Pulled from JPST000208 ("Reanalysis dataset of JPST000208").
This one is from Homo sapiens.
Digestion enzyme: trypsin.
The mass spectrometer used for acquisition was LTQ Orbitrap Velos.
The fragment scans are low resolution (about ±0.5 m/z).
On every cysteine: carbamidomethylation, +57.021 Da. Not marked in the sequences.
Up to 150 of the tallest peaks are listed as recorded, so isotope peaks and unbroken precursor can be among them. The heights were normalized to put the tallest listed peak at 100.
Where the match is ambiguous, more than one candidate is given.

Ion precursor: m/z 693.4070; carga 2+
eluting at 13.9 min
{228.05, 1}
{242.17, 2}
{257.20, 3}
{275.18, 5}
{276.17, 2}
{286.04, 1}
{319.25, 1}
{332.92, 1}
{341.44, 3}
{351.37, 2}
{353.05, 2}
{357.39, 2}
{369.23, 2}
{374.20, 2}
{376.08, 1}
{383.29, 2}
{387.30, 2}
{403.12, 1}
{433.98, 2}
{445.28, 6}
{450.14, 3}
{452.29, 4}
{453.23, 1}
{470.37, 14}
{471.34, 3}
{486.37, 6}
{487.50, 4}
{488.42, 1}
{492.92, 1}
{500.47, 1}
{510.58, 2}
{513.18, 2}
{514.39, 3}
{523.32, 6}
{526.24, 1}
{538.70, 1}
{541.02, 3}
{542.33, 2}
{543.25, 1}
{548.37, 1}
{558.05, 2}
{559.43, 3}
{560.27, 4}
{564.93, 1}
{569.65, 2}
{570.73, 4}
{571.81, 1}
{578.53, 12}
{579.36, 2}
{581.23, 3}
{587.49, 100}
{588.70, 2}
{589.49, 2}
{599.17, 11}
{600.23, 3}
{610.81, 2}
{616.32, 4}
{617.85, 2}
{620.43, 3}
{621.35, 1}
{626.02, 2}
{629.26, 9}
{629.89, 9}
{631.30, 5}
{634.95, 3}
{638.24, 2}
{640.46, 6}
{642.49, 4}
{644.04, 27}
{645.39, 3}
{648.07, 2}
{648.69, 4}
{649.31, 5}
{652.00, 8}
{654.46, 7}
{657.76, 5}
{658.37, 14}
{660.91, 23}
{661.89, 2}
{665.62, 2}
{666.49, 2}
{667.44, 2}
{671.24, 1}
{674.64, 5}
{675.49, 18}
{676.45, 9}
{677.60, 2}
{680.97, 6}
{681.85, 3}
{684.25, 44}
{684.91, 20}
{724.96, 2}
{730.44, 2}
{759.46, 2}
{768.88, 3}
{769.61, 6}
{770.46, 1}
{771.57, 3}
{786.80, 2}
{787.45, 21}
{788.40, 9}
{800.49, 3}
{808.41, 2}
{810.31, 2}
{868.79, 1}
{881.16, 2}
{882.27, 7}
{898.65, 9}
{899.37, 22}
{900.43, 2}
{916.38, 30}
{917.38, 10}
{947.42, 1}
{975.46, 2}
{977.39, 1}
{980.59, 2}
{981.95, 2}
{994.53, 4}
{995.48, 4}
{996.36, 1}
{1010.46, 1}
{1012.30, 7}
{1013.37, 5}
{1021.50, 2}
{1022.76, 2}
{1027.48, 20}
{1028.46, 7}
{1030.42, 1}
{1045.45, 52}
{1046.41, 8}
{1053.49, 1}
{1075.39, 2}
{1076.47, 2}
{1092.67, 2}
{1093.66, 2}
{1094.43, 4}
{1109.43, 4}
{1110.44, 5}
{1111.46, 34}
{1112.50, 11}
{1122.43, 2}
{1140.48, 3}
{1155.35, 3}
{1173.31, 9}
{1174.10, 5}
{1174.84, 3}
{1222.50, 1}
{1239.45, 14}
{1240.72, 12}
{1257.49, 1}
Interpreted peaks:
- y2 +KK, 275.18
- y3 +V, 374.20
- y5 +EL, 616.32
- y7 +GN, 787.45
- y8 +E, 916.38
- y9 +E, 1045.45
- y10 +K, 1173.31
- y10^2+, 587.49
- y11^2+ +L, 644.04
- b5, 599.17
- b8 +GNE, 899.37
- b9 +L, 1012.30
- b10 +V, 1111.46
- b11 +K, 1239.45
- y9-H2O, 1027.48
- b4-H2O, 452.29
- b5-H2O, 581.23
- b8-NH3, 882.27
- b9-H2O, 994.53
- b9-NH3, 995.48
- b10-NH3, 1094.43
- b4 or y4-NH3, 470.37
- p-H2O^2+, 684.25
- b5 isotope, 600.23
- y7 isotope, 788.40
- b8 isotope, 900.43
- y8 isotope, 917.38
- b9-NH3 isotope, 996.36
- b9 isotope, 1013.37
- y9 isotope, 1046.41
- b10 isotope, 1112.50
Candidate peptides:
1. VLKEEGNELVKK: 99%
Modifications: none
Molecular formula: C61H108N16O20
Share of listed intensity explained: 54%
Bond coverage: 10 of 11
Protein match: Mitochondrial import receptor subunit TOM34 (TOMM34, Q15785)
Observed mass: 1384.799 Da
Residues the ladder does not order: G6-N7